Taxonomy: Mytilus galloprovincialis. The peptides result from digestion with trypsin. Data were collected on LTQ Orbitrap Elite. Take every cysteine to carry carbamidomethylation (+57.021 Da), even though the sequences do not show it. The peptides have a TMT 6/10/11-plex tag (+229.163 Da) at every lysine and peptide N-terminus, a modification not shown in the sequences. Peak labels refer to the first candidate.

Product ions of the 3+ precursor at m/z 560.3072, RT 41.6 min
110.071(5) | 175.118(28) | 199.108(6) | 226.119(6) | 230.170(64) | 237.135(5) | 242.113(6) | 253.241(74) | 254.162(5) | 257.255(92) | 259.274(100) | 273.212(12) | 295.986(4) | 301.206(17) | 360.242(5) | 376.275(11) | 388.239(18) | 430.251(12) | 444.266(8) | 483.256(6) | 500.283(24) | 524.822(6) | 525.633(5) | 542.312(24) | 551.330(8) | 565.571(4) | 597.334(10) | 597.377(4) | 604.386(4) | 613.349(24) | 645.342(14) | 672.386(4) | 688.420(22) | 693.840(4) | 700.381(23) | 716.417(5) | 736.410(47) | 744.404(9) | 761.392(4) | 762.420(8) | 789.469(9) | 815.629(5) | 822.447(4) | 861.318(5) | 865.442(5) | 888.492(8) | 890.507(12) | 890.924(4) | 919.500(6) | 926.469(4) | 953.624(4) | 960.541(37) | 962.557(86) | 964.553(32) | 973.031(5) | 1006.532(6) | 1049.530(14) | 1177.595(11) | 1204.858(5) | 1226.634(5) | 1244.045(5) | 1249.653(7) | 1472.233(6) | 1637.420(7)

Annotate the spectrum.
175.118,y1+ +R
500.283,y4+ +PVE
301.206,b1+ +A
388.239,b2+ +S
542.312,b4+ +PG
613.349,b5+ +A
700.381,b6+ +S
926.469,b8+ +PE
483.256,y4-NH3+
736.410,y6-NH3+
1049.530,y9-NH3+
1177.595,y11-NH3+
273.212,a1+
360.242,a2+
672.386,a6+
226.119,internal PGA
242.113,internal SPG
230.170,tag ion

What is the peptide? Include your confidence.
{"ASPGASPEPRPVER": "99%"}